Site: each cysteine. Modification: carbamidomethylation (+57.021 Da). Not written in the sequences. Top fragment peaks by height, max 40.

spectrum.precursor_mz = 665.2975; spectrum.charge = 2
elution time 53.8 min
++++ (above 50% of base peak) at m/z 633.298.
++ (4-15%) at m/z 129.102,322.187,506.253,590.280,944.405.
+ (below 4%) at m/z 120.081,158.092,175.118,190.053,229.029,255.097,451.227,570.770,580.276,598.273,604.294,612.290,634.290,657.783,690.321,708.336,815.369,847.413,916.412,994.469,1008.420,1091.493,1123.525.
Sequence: [Acetyl]-M[Oxidation]EFRQEEFR
Conf.: 99%
Not ruled out: none
PTMs: acetylation on the N-terminus and oxidation on M1
Monoisotopic mass: 1328.5819 Da
Precursor mass error: -1.1 ppm
Share of listed intensity explained: 82%
From protein: Vesicular glutamate transporter 1 (SLC17A7, Q9P2U7)
Residues: 1-9
Organism: Homo sapiens
Observed mass: 1328.580 Da
Marked peaks: 120.081 immonium F | 158.092 y1-NH3 | 175.118 y1 | 190.053 b1 | 255.097 b2-CH4SO | 322.187 y2 | 451.227 y3 | 506.253 y7++ | 570.770 y8++ | 580.276 y4 | 633.298 prec-CH4SO++ | 690.321 y5-H2O | 708.336 y5 | 815.369 b6-CH4SO | 847.413 y6-NH3 | 944.405 b7-CH4SO | 994.469 y7-NH3 | 1008.420 b7 | 1123.525 y8-NH3

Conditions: In terms of species, the sample is from Homo sapiens. Conditions of this sample: material: frontal cortex; clinical group: Alzheimer's disease. Proteins were proteolysed with Lys-N. Instrument and fragmentation method: Orbitrap Eclipse, HCD.